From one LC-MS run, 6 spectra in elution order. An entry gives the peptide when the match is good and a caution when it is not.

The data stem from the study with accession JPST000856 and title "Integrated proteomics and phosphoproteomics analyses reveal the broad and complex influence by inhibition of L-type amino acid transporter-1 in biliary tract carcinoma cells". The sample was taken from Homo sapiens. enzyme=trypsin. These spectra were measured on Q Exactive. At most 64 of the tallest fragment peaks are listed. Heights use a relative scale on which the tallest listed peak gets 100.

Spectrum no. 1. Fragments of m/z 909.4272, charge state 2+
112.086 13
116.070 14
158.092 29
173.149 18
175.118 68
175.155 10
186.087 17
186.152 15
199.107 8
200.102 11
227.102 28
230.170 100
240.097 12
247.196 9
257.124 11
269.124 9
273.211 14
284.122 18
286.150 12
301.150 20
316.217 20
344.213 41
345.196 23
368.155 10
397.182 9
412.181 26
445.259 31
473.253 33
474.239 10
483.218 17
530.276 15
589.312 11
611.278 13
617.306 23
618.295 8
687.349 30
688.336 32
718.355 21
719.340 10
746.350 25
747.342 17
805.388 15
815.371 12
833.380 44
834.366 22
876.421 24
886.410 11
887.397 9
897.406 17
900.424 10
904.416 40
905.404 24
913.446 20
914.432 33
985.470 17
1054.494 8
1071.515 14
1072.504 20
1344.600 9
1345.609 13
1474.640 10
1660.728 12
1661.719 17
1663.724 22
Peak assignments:
  175.118 y1 +R
  688.336 y6
  914.432 y8 +PE
  985.470 y9 +A
  1072.504 y10 +S
  1345.609 y13 +GSE
  1474.640 y14 +E
  344.213 b1 +(+229.16)-N
  473.253 b2 +E
  530.276 b3 +G
  617.306 b4 +S
  746.350 b5 +E
  833.380 b6 +S
  904.416 b7 +A
  158.092 y1-17
  286.150 y2-17
  897.406 y8-17
  1054.494 y10-18
  815.371 b6-18
  886.410 b7-18
  887.397 b7-17
  316.217 a1
  445.259 a2
  589.312 a4
  718.355 a5
  805.388 a6
  876.421 a7
  900.424 prec-18^2
  186.087 GQ internal
  199.107 PE-28 internal
  200.102 QA internal
  227.102 PE internal
  257.124 GQA internal
  284.122 PEG internal
  412.181 PEGQ internal
  483.218 PEGQA internal
  112.086 imm. R-17
  230.170 tag ion
Call: (+229.16)-NEGSESAPEGQAQ(+0.98)QR [55%] / (+229.16)-NEGSESAPEGQ(+0.98)AQQR [25%] / (+229.16)-NEGSESAPEGQAQQ(+0.98)R [20%]

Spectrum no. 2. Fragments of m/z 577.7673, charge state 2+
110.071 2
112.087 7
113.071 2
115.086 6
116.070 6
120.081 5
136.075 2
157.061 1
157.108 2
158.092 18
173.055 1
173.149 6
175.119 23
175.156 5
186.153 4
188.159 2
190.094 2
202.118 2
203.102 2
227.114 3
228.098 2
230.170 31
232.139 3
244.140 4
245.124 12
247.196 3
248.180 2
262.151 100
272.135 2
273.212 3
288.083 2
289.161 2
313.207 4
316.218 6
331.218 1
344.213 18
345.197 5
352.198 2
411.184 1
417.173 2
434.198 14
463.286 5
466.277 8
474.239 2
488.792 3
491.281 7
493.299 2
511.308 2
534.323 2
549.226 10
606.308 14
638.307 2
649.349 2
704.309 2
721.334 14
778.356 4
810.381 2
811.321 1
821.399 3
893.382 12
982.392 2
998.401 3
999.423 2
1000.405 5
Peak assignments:
  175.119 y1 +R
  262.151 y2 +S
  434.198 y4 +GD
  549.226 y5 +N(+0.98)
  811.321 y7 +FD
  344.213 b1 +(+229.16)-N
  491.281 b2 +F
  606.308 b3 +D
  721.334 b4 +N(+0.98)
  778.356 b5 +G
  893.382 b6 +D
  157.108 y1-18
  158.092 y1-17
  244.140 y2-18
  245.124 y2-17
  417.173 y4-17
  704.309 b4-17
  316.218 a1
  463.286 a2
  173.055 N(+0.98)G internal
  288.083 DN(+0.98)G internal
  112.087 imm. R-17
  120.081 imm. F
  230.170 tag ion
Call: (+229.16)-NFDN(+0.98)GDSR [99%]
Elemental formula: C44[13C]4H72N13[15N]O19 | Backbone bonds with an ion: 7 of 7 | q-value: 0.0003

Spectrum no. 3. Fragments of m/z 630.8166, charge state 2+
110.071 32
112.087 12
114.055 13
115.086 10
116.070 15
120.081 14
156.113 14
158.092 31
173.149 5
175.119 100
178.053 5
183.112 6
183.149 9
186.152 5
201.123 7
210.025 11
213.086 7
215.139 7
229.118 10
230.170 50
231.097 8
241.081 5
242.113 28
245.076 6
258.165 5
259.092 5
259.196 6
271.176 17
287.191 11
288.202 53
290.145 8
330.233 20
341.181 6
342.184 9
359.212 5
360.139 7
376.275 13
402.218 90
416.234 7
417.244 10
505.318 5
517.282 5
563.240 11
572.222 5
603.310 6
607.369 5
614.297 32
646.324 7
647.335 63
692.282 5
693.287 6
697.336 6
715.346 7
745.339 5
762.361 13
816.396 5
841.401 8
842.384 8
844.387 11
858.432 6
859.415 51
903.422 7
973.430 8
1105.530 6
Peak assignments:
  175.119 y1 +R
  288.202 y2 +I
  417.244 y3 +E
  647.335 y5 +TE
  762.361 y6 +N(+0.98)
  859.415 y7 +P
  287.191 b1 +(+229.16)-G
  402.218 b2 +D
  614.297 b4 +PN(+0.98)
  715.346 b5 +T
  844.387 b6 +E
  973.430 b7 +E
  158.092 y1-17
  271.176 y2-17
  745.339 y6-17
  841.401 y7-18
  842.384 y7-17
  697.336 b5-18
  259.196 a1
  816.396 a6
  213.086 DP internal
  231.097 TE internal
  241.081 EE-18 internal
  259.092 EE internal
  360.139 TEE internal
  572.222 PN(+0.98)TEE internal
  112.087 imm. R-17
  230.170 tag ion
Call: (+229.16)-GDPN(+0.98)TEEIR [99%]
Elemental formula: C49[13C]4H86N13[15N]O21 | Backbone bonds with an ion: 8 of 8 | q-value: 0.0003

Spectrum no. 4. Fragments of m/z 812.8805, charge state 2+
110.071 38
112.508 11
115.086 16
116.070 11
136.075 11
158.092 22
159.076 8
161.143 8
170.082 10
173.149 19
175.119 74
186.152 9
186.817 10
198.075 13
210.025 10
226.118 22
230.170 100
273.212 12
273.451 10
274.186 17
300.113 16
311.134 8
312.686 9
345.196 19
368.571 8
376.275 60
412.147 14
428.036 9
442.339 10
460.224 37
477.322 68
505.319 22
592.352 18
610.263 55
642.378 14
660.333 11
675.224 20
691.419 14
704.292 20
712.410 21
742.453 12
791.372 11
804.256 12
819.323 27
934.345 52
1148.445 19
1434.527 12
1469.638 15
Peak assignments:
  376.275 y1 +K(+229.16)
  477.322 y2 +T
  592.352 y3 +D
  691.419 y4 +V
  345.196 b1 +(+229.16)-D
  460.224 b2 +D
  704.292 b4 +ED
  819.323 b5 +D
  934.345 b6 +D
  1148.445 b8 +VD
  230.170 tag ion
Call: (+229.16)-DDEDDDVDTK(+229.16) [99%]
Elemental formula: C60[13C]8H107N13[15N]2O30 | Backbone bonds with an ion: 8 of 9 | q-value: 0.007

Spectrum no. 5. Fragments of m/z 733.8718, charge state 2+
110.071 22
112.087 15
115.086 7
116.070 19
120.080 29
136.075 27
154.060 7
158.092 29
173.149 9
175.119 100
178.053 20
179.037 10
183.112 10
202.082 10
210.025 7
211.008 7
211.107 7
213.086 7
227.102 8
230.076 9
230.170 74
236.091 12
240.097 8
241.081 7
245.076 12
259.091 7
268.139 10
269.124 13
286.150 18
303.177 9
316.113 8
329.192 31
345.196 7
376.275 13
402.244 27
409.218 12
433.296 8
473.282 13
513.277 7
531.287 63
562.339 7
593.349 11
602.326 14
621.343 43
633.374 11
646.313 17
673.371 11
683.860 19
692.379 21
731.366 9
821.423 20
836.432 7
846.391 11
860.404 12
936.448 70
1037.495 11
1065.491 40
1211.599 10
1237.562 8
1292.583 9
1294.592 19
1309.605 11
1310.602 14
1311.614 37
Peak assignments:
  175.119 y1 +R
  303.177 y2 +Q
  402.244 y3 +V
  531.287 y4 +E
  646.313 y5 +D
  846.391 y7 +AE
  621.343 b2 +(+229.16)-YK(+100.02)
  692.379 b3 +A
  821.423 b4 +E
  936.448 b5 +D
  1065.491 b6 +E
  158.092 y1-17
  286.150 y2-17
  513.277 y4-18
  593.349 a2
  1037.495 a6
  245.076 ED internal
  316.113 AED internal
  112.087 imm. R-17
  136.075 imm. Y
  230.170 tag ion
Call: (+229.16)-YK(+100.02)AEDEVQR [90%]
Elemental formula: C60[13C]4H100N15[15N]O23 | Backbone bonds with an ion: 7 of 8 | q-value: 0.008

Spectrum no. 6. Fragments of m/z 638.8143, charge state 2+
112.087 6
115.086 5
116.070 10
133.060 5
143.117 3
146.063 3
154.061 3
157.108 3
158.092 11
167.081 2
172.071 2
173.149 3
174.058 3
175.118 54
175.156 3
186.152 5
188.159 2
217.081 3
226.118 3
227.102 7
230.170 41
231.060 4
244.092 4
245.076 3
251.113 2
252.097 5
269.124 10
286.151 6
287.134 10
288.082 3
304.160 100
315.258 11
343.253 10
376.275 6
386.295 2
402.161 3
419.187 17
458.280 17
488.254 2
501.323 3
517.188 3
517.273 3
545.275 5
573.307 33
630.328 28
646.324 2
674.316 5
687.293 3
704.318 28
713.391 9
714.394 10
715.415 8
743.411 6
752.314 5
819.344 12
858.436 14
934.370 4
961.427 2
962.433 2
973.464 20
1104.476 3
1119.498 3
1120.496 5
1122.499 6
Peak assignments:
  175.118 y1 +R
  304.160 y2 +E
  419.187 y3 +D
  704.318 y6 +GID
  819.344 y7 +D
  934.370 y8 +D
  343.253 b1 +(+229.16)-L
  458.280 b2 +D
  573.307 b3 +D
  630.328 b4 +G
  743.411 b5 +I
  858.436 b6 +D
  973.464 b7 +D
  157.108 y1-18
  158.092 y1-17
  286.151 y2-18
  287.134 y2-17
  402.161 y3-17
  517.188 y4-17
  687.293 y6-17
  315.258 a1
  715.415 a5
  217.081 DE-28 internal
  231.060 DD internal
  245.076 DE internal
  288.082 DDG internal
  112.087 imm. R-17
  230.170 tag ion
Call: (+229.16)-LDDGIDDER [99%]
Elemental formula: C49[13C]4H86N13[15N]O22 | Backbone bonds with an ion: 8 of 8 | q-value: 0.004